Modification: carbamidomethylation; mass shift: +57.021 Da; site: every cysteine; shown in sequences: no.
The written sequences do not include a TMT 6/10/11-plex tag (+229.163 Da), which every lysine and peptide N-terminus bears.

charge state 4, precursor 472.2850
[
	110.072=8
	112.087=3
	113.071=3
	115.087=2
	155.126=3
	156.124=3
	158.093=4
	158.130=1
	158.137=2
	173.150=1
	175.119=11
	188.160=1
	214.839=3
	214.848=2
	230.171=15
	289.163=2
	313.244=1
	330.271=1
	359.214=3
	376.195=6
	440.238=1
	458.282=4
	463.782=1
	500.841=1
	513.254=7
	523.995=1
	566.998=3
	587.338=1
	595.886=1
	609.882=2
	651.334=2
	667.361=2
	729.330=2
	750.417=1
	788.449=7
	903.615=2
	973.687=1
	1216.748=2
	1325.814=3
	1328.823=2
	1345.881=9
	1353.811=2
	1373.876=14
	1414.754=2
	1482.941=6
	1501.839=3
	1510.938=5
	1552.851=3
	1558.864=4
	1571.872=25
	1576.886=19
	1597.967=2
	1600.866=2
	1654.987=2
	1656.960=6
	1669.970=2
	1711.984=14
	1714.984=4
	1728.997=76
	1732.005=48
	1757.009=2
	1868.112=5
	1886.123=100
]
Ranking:
1. GGKKVSEHSGGR - 0.99
Chemical formula: C72[13C]12H143N22[15N]3O23
Intensity explained: 41%
Bond coverage: 6 of 11
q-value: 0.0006
From protein: Thioredoxin domain-containing protein 5 (TXNDC5, Q8NBS9)
Position in protein: 404-415
Organism: Homo sapiens
Precursor neutral mass: 1885.111 Da
Stretches of unproven order: G1-V5, S6-E7
Peak annotations: [(110.072, "imm(H)"), (112.087, "imm(R-NH3)"), (158.093, "y1-NH3"), (175.119, "y1"), (230.171, "whole tag"), (289.163, "y3"), (376.195, "y4"), (513.254, "y5"), (729.330, "y7"), (1345.881, "a7"), (1373.876, "b7"), (1482.941, "a8"), (1510.938, "b8"), (1597.967, "b9"), (1654.987, "b10"), (1886.123, "p")]

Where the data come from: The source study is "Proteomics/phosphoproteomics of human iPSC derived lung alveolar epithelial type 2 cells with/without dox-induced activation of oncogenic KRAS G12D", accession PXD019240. Species of origin: Homo sapiens. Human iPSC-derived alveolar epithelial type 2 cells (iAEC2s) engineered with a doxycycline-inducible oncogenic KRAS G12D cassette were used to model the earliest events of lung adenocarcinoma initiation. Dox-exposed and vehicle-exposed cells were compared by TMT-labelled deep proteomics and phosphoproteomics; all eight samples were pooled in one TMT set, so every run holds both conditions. Enzyme: trypsin. Acquired on Q Exactive HF-X. The software merged each recognised isotope cluster into one peak at charge 1.